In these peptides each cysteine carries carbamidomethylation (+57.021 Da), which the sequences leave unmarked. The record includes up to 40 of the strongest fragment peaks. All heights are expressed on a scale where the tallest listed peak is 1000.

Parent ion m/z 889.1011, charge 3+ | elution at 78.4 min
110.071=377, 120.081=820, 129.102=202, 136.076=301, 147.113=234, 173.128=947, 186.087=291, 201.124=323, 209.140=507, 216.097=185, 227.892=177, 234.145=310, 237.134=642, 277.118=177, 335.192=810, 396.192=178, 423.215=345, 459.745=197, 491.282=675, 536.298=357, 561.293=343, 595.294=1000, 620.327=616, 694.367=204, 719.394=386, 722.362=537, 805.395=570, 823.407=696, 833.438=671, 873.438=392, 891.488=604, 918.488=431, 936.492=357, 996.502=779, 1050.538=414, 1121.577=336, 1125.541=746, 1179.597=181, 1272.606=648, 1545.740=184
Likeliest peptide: HVWLGETINAGSQFEYNVEGVTSK, 0.99
Modifications: none
Formula: C119H177N31O39
Theoretical neutral mass: 2664.2820 Da
Intensity explained: 85%
Protein: Collagen alpha-2(I) chain (COL1A2, P08123)
Residues: 1225-1248
Stretches of unproven order: H1-V2, G5-E6, G11-Q13, G20-V21
Assigned peaks:
110.071=377 imm. H, 120.081=820 imm. F, 129.102=202 y1-H2O, 136.076=301 imm. Y, 147.113=234 y1, 173.128=947 int(VT-CO), 186.087=291 int(NA), 201.124=323 int(VT), 209.140=507 a2, 216.097=185 int(SQ), 227.892=177 n/a, 234.145=310 y2, 237.134=642 b2, 277.118=177 int(FE), 335.192=810 y3, 396.192=178 n/a, 423.215=345 b3, 459.745=197 b8-H2O++, 491.282=675 y5, 536.298=357 b4, 561.293=343 b10++, 595.294=1000 n/a, 620.327=616 y6, 694.367=204 a6, 719.394=386 y7, 722.362=537 b6, 805.395=570 b7-H2O, 823.407=696 b7, 833.438=671 y8, 873.438=392 n/a, 891.488=604 n/a, 918.488=431 b8-H2O, 936.492=357 b8, 996.502=779 y9, 1050.538=414 b9, 1121.577=336 b10, 1125.541=746 y10, 1179.597=181 n/a, 1272.606=648 y11, 1545.740=184 n/a

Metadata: The sample comes from Homo sapiens. The proteins underwent trypsin digestion. The instrument used was Q Exactive HF.